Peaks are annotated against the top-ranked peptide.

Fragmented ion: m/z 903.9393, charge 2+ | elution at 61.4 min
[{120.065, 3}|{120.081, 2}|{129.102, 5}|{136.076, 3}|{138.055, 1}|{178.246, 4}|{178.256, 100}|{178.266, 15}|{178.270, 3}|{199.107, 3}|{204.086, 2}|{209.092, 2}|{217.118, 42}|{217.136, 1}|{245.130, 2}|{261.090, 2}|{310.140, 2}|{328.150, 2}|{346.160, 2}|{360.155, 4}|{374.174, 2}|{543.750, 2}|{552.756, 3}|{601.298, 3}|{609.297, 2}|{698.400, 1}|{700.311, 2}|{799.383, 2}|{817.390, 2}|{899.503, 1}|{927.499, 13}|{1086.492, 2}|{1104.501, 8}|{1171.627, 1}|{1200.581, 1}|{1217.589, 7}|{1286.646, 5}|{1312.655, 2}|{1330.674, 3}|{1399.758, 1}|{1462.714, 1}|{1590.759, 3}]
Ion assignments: [(120.07, "y1 +T"), (217.12, "y2 +P"), (346.16, "y3 +E"), (817.39, "b7"), (1104.50, "b10 +SEA"), (552.76, "b10(2+)"), (1217.59, "b11 +L"), (609.30, "b11(2+)"), (1330.67, "b12 +L"), (1590.76, "b14 +ME"), (199.11, "y2-18"), (328.15, "y3-18"), (700.31, "b6-18"), (799.38, "b7-18"), (1086.49, "b10-18"), (543.75, "b10-18(2+)"), (1312.66, "b12-18"), (374.17, "int. LME")]
First choice: ETEEKTVSEALLMEPT, 0.90
Modified residues: none | Elemental formula: C76H127N17O31S | Monoisotopic mass: 1805.8605 Da | Error: +2.0 ppm | Intensity explained: 34% | Backbone bonds with an ion: 7 of 15 | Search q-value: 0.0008 | Source protein: SPARC-like protein 1 (SPARCL1, Q14515) | Protein's organism: Homo sapiens | Measured neutral mass: 1805.864 Da | Residues whose order the peaks leave open: E1-V7, S8-A10

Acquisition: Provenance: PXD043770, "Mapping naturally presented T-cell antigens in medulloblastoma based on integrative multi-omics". Sampled organism(s): Homo sapiens. Sample conditions: material: brain tumor tissue; clinical group: medulloblastoma; extract: HLA class II immunoprecipitation (Tü39 and L243). Which protease was used? None; the peptides were measured undigested. The instrument in this experiment was Orbitrap Fusion Lumos; ions were fragmented by HCD.